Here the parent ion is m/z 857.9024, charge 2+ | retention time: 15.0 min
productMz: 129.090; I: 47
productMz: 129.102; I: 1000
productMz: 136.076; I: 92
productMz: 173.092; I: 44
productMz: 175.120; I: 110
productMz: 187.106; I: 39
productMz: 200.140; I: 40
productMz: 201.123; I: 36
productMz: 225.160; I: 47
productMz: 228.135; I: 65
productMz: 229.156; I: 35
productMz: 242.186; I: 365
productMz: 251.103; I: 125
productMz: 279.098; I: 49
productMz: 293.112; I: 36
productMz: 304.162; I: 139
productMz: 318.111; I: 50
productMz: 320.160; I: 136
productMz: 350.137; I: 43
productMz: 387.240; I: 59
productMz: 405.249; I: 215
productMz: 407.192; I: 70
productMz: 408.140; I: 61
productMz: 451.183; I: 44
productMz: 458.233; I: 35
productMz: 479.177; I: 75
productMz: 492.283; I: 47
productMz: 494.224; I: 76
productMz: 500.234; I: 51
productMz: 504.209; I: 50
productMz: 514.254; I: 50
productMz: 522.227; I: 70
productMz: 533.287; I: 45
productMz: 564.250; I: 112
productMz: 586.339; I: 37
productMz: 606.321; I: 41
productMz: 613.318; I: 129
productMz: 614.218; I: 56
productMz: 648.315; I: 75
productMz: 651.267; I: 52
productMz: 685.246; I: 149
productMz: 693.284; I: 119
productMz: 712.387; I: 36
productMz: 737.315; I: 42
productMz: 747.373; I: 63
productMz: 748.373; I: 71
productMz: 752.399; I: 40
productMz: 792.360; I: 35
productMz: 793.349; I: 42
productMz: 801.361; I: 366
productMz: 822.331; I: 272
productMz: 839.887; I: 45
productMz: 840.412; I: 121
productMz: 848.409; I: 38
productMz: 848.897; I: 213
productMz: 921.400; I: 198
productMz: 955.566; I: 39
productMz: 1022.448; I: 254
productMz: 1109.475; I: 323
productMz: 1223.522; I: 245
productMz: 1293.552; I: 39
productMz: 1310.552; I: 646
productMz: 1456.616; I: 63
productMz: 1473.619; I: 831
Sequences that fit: {"LKYSNSTVEEMEER": 0.99}
Modifications: none
Formula: C71H115N19O28S
Error: +1.3 ppm
Share of listed intensity explained: 60%
Bond coverage: 12 of 13
From protein: Trigger factor (tig, A0A1M6IYP4)
Specificity: one end was not made by the enzyme
Order not fixed by the main ion series: M11-E12
Peak assignments: 136.076 = imm Y, 175.120 = y1, 201.123 = internal TV, 225.160 = b2-NH3, 242.186 = b2, 251.103 = internal YS, 304.162 = y2, 387.240 = b3-H2O, 405.249 = b3, 492.283 = b4, 564.250 = y4, 606.321 = b5, 693.284 = y5, 737.315 = y12 2+, 792.360 = y13-H2O 2+, 801.361 = y13 2+, 822.331 = y6, 848.897 = p-H2O 2+, 921.400 = y7, 1022.448 = y8, 1109.475 = y9, 1223.522 = y10, 1310.552 = y11, 1473.619 = y12

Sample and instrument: Mid-exponential cells pelleted, sonicated, reduced (DTT), urea-denatured, acrylamide-alkylated, protein aggregation capture on magnetic beads, on-bead trypsin digestion, C8 cleanup; label-free nLC-MS/MS on Orbitrap Exploris 480. Sample details: organism: Desulfofundulus kuznetsovii; strain: TPOSR; material: cells; genotype: wild type; treatment: electron donor: lactate (control); dose: 20 mM; time: mid-exponential phase; setting: 55 °C. Digestion was done with trypsin. How were the spectra acquired? On Orbitrap Exploris 480, using HCD.